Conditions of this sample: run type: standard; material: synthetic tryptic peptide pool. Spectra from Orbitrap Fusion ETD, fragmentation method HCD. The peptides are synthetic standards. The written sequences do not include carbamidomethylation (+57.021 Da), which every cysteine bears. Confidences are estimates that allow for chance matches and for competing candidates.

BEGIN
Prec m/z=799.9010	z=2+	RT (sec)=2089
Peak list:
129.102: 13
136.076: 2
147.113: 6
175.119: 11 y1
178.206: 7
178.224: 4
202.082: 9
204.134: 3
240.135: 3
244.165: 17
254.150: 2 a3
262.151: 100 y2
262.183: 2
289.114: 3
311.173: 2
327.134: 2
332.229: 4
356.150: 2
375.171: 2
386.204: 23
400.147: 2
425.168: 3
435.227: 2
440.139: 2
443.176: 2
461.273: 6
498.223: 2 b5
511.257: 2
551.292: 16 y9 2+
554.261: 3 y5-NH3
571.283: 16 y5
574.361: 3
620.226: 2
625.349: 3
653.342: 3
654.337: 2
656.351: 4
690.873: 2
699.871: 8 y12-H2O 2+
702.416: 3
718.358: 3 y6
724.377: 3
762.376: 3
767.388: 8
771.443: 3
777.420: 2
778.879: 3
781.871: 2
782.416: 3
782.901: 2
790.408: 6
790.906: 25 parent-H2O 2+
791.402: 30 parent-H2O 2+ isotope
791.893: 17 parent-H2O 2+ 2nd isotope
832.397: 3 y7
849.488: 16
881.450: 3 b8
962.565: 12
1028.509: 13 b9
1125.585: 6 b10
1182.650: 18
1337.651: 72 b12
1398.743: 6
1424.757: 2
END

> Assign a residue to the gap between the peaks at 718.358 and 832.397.
The residue mass of asparagine (N) is 114.043, which matches the gap of 114.039.

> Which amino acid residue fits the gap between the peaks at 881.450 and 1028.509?
Peak-to-peak difference 147.059; matches phenylalanine (F), residue mass 147.068.

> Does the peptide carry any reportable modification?
Yep: cyclisation to pyroglutamate on the N-terminus.

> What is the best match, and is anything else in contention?
[Gln->pyro-Glu]-QAVSELRNFPPDSR, confident, 99%
Likely also present: SNSEGYLFQLEKGK (2+), giving y1 147.113, b2 202.082, y2 204.134, b3 289.114, y3 332.229, y4 461.273, y5 574.361, y6 702.416, y7 849.488, y8 962.565, y10 1182.650, y12 1398.743